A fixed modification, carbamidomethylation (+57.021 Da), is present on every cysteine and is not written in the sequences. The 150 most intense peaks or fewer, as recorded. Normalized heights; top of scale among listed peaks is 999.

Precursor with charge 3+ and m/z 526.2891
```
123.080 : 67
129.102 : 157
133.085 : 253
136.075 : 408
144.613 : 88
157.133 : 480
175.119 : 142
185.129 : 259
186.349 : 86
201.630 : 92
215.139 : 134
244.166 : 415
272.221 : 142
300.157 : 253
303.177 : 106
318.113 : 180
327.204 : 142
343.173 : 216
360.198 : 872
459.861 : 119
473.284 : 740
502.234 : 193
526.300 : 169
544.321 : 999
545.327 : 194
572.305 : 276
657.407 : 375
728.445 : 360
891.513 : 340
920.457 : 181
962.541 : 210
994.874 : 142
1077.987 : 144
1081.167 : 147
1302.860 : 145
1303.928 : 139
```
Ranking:
1. ALDMALAYALAIGGAR, 0.99
Intensity explained: 69% | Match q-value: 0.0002 | Taxon: Anaerostipes caccae | Residues whose order the peaks leave open: A1-L2, M4-A5, G14-A15
Peaks accounted for:
544.321,y6
360.198,y4
473.284,y5
157.133,a2
136.075,imm Y
657.407,y7
728.445,y8
891.513,y9
185.129,b2
300.157,b3
343.173,y4-NH3
962.541,y10
545.327,y6 13C
502.234,b5
920.457,b9
318.113,int DMA
175.119,y1
303.177,y3

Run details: The study covers Anaerostipes caccae and Pseudoramibacter alactolyticus. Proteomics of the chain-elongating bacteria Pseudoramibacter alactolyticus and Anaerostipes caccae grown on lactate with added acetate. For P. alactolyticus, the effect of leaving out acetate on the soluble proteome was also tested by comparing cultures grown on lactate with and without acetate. Conditions of this sample: material: cells; time: mid-exponential phase. The digesting enzyme was trypsin. Mass spectrometer Q Exactive, fragmentation HCD.